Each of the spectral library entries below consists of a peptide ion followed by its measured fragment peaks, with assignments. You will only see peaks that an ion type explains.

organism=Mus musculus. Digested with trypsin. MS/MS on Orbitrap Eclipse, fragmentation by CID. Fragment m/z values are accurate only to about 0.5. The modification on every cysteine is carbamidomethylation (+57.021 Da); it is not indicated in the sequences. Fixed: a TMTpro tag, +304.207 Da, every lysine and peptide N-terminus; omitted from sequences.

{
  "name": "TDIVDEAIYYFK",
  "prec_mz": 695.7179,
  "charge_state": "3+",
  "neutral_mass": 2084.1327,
  "peakList": [[451.4,0.51,"y1"],[452.5,0.05,"y1 isotope"],[462.7,0.05,"y4 2+"],[489.5,0.10,"b6 2+"],[519.5,0.04,"y5 2+"],[524.9,0.39,"b7 2+"],[581.5,0.77,"b8 2+"],[598.5,0.65,"y2"],[663.1,1.00,"b9 2+"],[733.4,0.03,"b4"],[744.5,0.96,"b10 2+"],[761.6,0.45,"y3"],[818.0,0.35,"b11 2+"],[906.5,0.02,"y4-H2O"],[924.5,0.25,"y4"],[1048.6,0.14,"b7"],[1049.5,0.02,"b7 isotope"],[1161.6,0.11,"b8"]]
}
Confidence in the match: confident

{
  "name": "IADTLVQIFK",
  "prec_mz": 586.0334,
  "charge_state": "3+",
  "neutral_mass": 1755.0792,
  "peakList": [[401.1,0.15,"b5-H2O 2+"],[409.8,0.12,"b5 2+"],[451.3,0.49,"y1"],[459.5,0.79,"b6 2+"],[523.4,0.71,"b7 2+"],[571.2,0.11,"b8-H2O 2+"],[579.8,0.11,"b8 2+"],[598.4,1.00,"y2"],[599.5,0.22,"y2 isotope"],[653.8,0.65,"b9 2+"],[711.6,0.22,"y3"],[818.5,0.16,"b5"],[819.6,0.06,"b5 isotope"],[839.8,0.06,"y4"],[917.6,0.11,"b6"],[1045.7,0.09,"b7"]]
}
Confidence in the match: confident

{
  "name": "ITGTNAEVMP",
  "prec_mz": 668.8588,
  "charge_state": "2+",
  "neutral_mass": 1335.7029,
  "peakList": [[247.1,0.23,"y2"],[418.4,0.11,"b1"],[496.4,0.48,"b7 2+"],[991.5,0.24,"b7"],[1090.6,1.00,"b8"],[1221.6,0.27,"b9"]]
}
Confidence in the match: confident

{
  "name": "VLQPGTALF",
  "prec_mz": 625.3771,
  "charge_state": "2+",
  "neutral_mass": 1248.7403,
  "peakList": [[279.1,0.15,"y2"],[451.2,0.29,"y4"],[452.3,0.07,"y4 isotope"],[508.4,0.07,"y5"],[517.3,0.12,"b2"],[605.4,0.82,"y6"],[606.5,0.05,"y6 isotope"],[616.4,0.36,"parent-H2O 2+"],[645.5,1.00,"b3"],[733.4,0.11,"y7"],[900.4,0.14,"b6"],[971.7,0.44,"b7"]]
}
Confidence in the match: confident